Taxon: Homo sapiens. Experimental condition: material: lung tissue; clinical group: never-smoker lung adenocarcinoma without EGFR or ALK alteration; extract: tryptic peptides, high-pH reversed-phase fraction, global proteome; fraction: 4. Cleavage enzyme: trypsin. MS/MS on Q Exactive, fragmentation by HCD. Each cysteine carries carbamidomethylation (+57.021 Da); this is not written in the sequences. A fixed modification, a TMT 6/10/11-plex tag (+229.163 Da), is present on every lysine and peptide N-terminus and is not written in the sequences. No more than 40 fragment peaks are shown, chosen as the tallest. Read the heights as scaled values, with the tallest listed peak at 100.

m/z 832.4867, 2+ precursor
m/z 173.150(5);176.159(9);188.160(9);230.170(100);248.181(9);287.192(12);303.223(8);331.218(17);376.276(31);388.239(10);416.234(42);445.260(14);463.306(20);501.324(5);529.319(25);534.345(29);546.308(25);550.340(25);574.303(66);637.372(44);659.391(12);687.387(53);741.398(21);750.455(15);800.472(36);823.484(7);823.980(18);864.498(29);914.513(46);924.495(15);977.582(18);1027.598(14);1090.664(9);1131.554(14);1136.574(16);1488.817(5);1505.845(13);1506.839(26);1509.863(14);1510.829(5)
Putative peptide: TNELINISSSK
Assignment confidence: firm
Could also be: nothing close
PTMs: only the fixed ones | Error: +1.8 ppm | Bond coverage: 10 of 10 | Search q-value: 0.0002 | Source protein: Golgin subfamily A member 4 (GOLGA4, Q13439) | Position in protein: 1232-1242 | Protein's organism: Homo sapiens | Precursor neutral mass: 1662.959 Da | Order not fixed by the main ion series: none
Assignments:
230.170,whole tag
574.303,b3+
687.387,b4+
914.513,b6+
637.372,y4+
800.472,b5+
376.276,y1+
864.498,y6+
550.340,y3+
546.308,a3+
463.306,y2+
977.582,y7+
331.218,b1+
750.455,y5+
445.260,b2+
1027.598,b7+
659.391,a4+
1090.664,y8+
303.223,a1+
823.484,precursor-H2O++
Probable co-eluting peptide: GELPDFQDGTK (2+), giving b2+ 416.234, b3+ 529.319, y3+ 534.345, b5+ 741.398, y6+ 924.495, b8+ 1131.554, y8+ 1136.574